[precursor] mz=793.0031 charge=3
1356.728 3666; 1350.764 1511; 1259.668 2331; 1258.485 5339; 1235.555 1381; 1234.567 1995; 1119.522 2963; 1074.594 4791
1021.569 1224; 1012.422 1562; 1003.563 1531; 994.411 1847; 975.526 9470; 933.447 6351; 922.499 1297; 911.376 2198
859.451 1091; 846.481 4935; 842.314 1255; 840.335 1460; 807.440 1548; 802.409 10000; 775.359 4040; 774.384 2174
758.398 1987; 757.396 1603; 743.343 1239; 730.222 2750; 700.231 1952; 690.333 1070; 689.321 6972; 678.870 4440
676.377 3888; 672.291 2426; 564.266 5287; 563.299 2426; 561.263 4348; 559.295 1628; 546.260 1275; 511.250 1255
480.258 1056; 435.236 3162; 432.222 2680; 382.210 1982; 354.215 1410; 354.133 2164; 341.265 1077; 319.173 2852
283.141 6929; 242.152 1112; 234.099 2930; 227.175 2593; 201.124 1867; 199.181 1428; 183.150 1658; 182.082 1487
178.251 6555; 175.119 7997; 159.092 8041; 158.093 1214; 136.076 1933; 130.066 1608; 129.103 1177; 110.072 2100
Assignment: MGEVHDGNATMDWMIQEQER, probability 99%
Mods: none | Monoisotopic mass: 2375.9933 Da | Precursor mass error: -2.5 ppm | Intensity explained: 37% | Protein: Elongation factor G (fusA, Q2RFP4) | Protein positions: 40-59 | Organism: Moorella thermoacetica | Measured neutral mass: 2375.987 Da | Residues whose order the peaks leave open: M1-N8, Q18-E19
Fragment matches: 110.072 immonium H, 158.093 y1-NH3, 159.092 immonium W, 175.119 y1, 432.222 y3, 561.263 y4, 672.291 y5-NH3, 689.321 y5, 802.409 y6, 840.335 b8, 911.376 b9, 933.447 y7, 994.411 b10-H2O, 1012.422 b10, 1119.522 y8, 1234.567 y9, 1258.485 b12
Probably mixed in: VEPGQVEAVLQPYR, charge 2, m/z 792.92; its peaks: 435.236 y3, 511.250 b5, 563.299 y4, 676.377 y5, 846.481 y7, 975.526 y8, 1074.594 y9, 1356.728 y12

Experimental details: Sample organism: Moorella thermoacetica ATCC 39073. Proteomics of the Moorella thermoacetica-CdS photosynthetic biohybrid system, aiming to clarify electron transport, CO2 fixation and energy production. Conditions of this sample: strain: ATCC 39073. Protease: trypsin. Acquisition details: instrument Orbitrap Fusion Lumos, fragmentation HCD.